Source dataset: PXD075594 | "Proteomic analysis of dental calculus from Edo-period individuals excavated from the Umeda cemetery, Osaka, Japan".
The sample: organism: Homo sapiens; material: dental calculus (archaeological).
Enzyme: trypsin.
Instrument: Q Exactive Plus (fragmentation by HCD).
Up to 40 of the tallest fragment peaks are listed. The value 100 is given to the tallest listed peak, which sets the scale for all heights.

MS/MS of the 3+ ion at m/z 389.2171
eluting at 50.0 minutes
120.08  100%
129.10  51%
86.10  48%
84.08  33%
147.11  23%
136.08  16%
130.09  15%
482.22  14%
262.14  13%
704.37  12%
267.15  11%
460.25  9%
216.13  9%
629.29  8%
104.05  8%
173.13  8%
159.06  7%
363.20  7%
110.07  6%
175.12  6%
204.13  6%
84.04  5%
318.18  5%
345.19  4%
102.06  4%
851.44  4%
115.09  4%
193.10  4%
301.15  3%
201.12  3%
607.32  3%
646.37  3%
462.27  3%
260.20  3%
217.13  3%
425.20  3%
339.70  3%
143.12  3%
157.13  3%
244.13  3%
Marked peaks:
120.08 → imm F
129.10 → y1-H2O
84.08 → imm K-NH3
147.11 → y1
130.09 → y1-NH3
704.37 → y7
460.25 → y5
363.20 → internal SKF
204.13 → y2
318.18 → y3
345.19 → internal SKF-H2O
851.44 → y8
301.15 → y3-NH3
607.32 → y6
462.27 → b4
Candidates, best first:
* VSKFPFAANGK	near certain, 99%
Mods: none
Elemental formula: C55H84N14O14
Calculated monoisotopic mass: 1164.6291 Da
Precursor mass error: +0.3 ppm
Intensity explained: 58%
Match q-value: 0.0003
Residues the ladder does not order: V1-K3